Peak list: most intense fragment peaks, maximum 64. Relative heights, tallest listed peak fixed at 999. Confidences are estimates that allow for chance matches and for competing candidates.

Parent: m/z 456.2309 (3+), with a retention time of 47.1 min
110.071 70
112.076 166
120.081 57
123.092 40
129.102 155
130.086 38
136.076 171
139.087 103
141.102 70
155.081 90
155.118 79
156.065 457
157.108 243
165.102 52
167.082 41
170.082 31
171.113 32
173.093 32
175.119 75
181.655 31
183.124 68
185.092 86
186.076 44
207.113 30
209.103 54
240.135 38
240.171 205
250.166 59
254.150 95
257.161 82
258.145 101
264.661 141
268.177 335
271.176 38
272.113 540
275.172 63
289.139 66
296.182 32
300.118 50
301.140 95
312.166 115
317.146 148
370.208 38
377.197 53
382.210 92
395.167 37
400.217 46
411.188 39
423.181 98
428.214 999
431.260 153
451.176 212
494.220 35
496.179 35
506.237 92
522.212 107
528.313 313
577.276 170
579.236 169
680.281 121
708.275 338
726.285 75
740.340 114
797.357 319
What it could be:
1. EMAHAGELPGVQK (0.90)
Modifications: none
Monoisotopic mass: 1365.6711 Da
Error: -0.2 ppm
Explained intensity: 27%
Bond coverage: 4 of 12
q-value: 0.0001
Source protein: Small ribosomal subunit protein uS14B (rpsZ, P9WH57)
Position in protein: 46-58
Observed mass: 1365.671 Da
Order taken from the database: E1-E7, G10-V11, Q12-K13
Peak labels: 110.071 [immonium H] | 129.102 [y1-H2O] | 130.086 [y1-NH3] | 254.150 [PGV internal] | 257.161 [y2-H2O] | 258.145 [y2-NH3] | 264.661 [y5²⁺] | 275.172 [y2] | 382.210 [PGVQ internal] | 395.167 [HAGE internal] | 431.260 [y4] | 451.176 [b4-H2O] | 522.212 [b5-H2O] | 528.313 [y5] | 579.236 [b6-H2O] | 708.275 [b7-H2O] | 726.285 [b7]
Likely interfering peptide: IGYAEAMR, 2+, precursor 455.73. Ions: 171.113 [b2] | 175.119 [y1] | 377.197 [y3] | 506.237 [y4] | 577.276 [y5] | 740.340 [y6] | 797.357 [y7]

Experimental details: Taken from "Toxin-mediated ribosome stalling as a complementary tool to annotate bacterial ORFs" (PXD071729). The analysed material came from Mycobacterium tuberculosis H37Rv. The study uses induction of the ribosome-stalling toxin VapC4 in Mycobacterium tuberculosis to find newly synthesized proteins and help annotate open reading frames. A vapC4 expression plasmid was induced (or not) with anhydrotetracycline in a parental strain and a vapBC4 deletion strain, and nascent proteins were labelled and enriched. Protease for the digest: trypsin. Tandem mass spectra were obtained on Orbitrap Eclipse.